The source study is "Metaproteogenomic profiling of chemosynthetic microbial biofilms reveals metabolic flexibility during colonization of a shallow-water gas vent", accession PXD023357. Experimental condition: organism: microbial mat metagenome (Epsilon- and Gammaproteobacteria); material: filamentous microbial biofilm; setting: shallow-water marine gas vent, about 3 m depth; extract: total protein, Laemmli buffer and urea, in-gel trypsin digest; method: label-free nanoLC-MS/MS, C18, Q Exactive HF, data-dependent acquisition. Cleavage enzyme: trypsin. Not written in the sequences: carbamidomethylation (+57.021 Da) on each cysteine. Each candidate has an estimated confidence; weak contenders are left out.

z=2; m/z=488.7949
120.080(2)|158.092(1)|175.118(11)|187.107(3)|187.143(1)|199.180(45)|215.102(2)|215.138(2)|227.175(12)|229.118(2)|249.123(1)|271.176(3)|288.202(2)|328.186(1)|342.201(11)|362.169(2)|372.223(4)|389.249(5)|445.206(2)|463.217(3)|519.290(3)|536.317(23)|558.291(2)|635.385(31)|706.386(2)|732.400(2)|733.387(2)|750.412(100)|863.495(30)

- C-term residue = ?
  R = arginine.

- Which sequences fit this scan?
  ILDVFTLR
Probability correct: 0.99
Runners-up: n/a

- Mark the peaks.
  y_1 175.12, y_2 288.20, y_3 389.25, y_4 536.32, y_5 635.39, y_6 750.41, y_7 863.50, b_2 227.18, b_3 342.20, y_1-NH3 158.09, y_2-NH3 271.18, y_3-NH3 372.22, y_4-NH3 519.29, y_6-H2O 732.40, y_6-NH3 733.39, a_2 199.18, DV-CO internal 187.11, TL-CO internal 187.14, DV internal 215.10, TL internal 215.14, LD internal 229.12, FT internal 249.12, LDV internal 328.19, DVF internal 362.17, DVFT internal 463.22, F immonium 120.08

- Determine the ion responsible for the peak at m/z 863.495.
  m/z 863.495 is labelled y_7, which refers to the last 7 residues (LDVFTLR), charge 1+.